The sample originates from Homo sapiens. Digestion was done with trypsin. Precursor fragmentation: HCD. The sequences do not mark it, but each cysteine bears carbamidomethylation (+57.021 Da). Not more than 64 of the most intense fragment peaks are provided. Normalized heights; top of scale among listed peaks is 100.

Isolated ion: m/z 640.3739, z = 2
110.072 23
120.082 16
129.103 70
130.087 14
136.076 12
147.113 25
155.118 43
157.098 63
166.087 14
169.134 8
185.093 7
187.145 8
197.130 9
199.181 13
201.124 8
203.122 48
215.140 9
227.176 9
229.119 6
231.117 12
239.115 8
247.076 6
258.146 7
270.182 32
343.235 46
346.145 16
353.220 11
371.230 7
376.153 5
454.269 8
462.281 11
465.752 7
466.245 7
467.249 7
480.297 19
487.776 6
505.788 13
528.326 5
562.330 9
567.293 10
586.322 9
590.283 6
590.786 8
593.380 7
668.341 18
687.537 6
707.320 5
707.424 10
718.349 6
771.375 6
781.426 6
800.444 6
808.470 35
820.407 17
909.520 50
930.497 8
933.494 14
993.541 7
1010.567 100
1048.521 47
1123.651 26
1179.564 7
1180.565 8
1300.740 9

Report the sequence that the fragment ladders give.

Precursor m/z = 640.3739, charge = 2+, neutral mass = 1278.733 Da.

From a start of water plus a proton (19.018), the y ions read from the C-terminal end:
y1 147.113: +128.095 = K
y3 343.235: +196.122 = a gap consistent with P + V
y4 480.297: +137.062 = H
y5 593.380: +113.083 = L/I
y6 707.424: +114.044 = N
y7 808.470: +101.046 = T
y8 909.520: +101.050 = T
y9 1010.567: +101.047 = T
y10 1123.651: +113.084 = L/I
From the end of the y ladder to the whole peptide (MH+): 156.09 = a gap consistent with R, or G + V

Reading the b ions from the N-terminus, with a proton (1.007) as the start:
b? 157.098: +156.091 = a gap consistent with R, or G + V
b? 270.182: +113.084 = L/I
b? 371.230: +101.048 = T

Reading, N- to C-terminus: {156.091}LTTTNLH{196.122}K (unresolved stretches are given as masses). L = Leu or Ile.

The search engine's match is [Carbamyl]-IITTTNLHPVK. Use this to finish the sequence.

Gap 156.091 -> [Carbamyl]-I (156.090)
Gap 196.122 -> PV (196.121)
Peptide mass: 1278.730 Da (calculated).

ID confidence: 99%
Interpreted peaks: 110.072 is immonium H | 129.103 is a1 | 130.087 is y1-NH3 | 147.113 is y1 | 157.098 is b1 | 169.134 is int PV-CO | 187.145 is int IT-CO | 197.130 is int PV | 215.140 is int IT | 270.182 is b2 | 343.235 is y3 | 353.220 is b3-H2O | 371.230 is b3 | 454.269 is b4-H2O | 462.281 is y4-H2O | 466.245 is int TNLH | 480.297 is y4 | 505.788 is y9++ | 562.330 is y10++ | 593.380 is y5 | 707.424 is y6 | 808.470 is y7 | 909.520 is y8 | 993.541 is y9-NH3 | 1010.567 is y9 | 1123.651 is y10